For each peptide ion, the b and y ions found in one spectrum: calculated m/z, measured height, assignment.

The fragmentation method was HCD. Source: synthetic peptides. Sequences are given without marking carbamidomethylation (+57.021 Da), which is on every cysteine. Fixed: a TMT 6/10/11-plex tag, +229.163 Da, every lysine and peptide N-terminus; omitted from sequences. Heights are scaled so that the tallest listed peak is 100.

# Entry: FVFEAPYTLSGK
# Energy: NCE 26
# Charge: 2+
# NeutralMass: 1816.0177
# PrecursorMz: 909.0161
376.276: 9.00 "y1" | 377.239: 40.99 "b1" | 433.297: 16.00 "y2" | 476.307: 54.00 "b2" | 497.792: 1.00 "y7++"
520.329: 25.00 "y3" | 623.375: 25.00 "b3" | 633.413: 10.00 "y4" | 734.461: 10.00 "y5" | 752.418: 60.99 "b4"
823.455: 91.99 "b5" | 897.524: 4.00 "y6" | 920.508: 3.00 "b6" | 994.577: 100.00 "y7" | 1065.614: 43.99 "y8"
1083.571: 5.00 "b7" | 1184.619: 7.00 "b8" | 1194.657: 18.99 "y9" | 1297.703: 6.00 "b9" | 1341.725: 33.01 "y10"
1440.794: 18.01 "y11" | 1441.756: 16.00 "b11"

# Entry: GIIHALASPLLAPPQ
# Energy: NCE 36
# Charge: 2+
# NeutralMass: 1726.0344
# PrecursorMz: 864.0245
147.076: 7.00 "y1" | 244.129: 52.00 "y2" | 341.182: 100.00 "y3" | 400.276: 6.00 "b2" | 412.219: 3.00 "y4"
453.292: 9.00 "b7++" | 496.808: 12.00 "b8++" | 513.360: 11.00 "b3" | 545.335: 5.00 "b9++" | 601.877: 10.00 "b10++"
650.419: 16.00 "b4" | 658.419: 2.00 "b11++" | 721.456: 20.00 "b5" | 834.540: 16.00 "b6" | 905.577: 16.00 "b7"
992.609: 14.00 "b8" | 1202.746: 6.00 "b10" | 1315.830: 7.00 "b11" | 1386.867: 4.00 "b12"

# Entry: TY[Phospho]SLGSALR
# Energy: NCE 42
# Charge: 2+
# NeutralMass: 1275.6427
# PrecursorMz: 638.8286
175.119: 100.00 "y1" | 288.203: 10.00 "y2" | 331.218: 18.99 "b1" | 359.240: 8.00 "y3" | 446.272: 8.00 "y4"
503.294: 20.00 "y5" | 574.248: 5.00 "b2" | 616.378: 8.00 "y6" | 661.280: 25.00 "b3" | 703.410: 11.00 "y7"
774.364: 14.00 "b4" | 831.385: 20.00 "b5" | 918.417: 10.00 "b6" | 946.439: 8.00 "y8" | 989.454: 7.00 "b7"

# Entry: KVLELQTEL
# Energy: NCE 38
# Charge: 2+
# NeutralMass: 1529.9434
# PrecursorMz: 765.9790
132.102: 2.00 "y1" | 261.145: 2.00 "y2" | 362.192: 3.00 "y3" | 464.815: 96.00 "b4++" | 521.357: 49.00 "b5++"
585.387: 100.00 "b6++" | 587.428: 14.00 "b1" | 635.910: 33.01 "b7++" | 686.497: 5.00 "b2" | 700.432: 25.00 "b8++"
799.581: 9.00 "b3" | 928.623: 24.00 "b4" | 1041.707: 15.00 "b5" | 1169.766: 9.00 "b6"